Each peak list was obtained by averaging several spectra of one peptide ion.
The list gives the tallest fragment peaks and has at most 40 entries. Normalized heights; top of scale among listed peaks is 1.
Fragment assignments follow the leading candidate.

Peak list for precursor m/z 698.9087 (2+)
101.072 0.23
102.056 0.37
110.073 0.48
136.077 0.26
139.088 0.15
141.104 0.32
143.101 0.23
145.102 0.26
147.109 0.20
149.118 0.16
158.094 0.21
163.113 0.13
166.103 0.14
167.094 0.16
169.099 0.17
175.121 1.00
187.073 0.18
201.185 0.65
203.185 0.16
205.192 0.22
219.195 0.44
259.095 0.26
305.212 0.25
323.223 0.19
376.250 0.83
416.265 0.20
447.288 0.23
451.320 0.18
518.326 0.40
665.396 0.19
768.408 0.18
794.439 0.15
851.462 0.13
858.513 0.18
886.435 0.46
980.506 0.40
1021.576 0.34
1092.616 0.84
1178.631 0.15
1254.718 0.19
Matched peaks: y1 +R = 175.12, y3 +QL = 416.27, y7 = 858.51, y8 +Y = 1021.58, b1 +[+304.2054]-A = 376.25, y1-NH3 = 158.09, imm Q = 101.07, imm E = 102.06, imm Y = 136.08, cleaved tag = 305.21
Peptide candidates:
1) [+304.2054]-AYSLLEQLR (0.99)
Modifications: an iTRAQ 8-plex tag on the N-terminus
Formula: C56[13C]7H105N16[15N]O18
Theoretical neutral mass: 1395.8029 Da
Matched intensity: 33%
Protein: Cytochrome bd-I ubiquinol oxidase subunit 1 (cydA, P0ABJ9)
Location: 324-332
Order not shown by the fragments: S3-E6, Q7-L8

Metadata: Biological source: Escherichia coli. MS2 fragmentation method: HCD.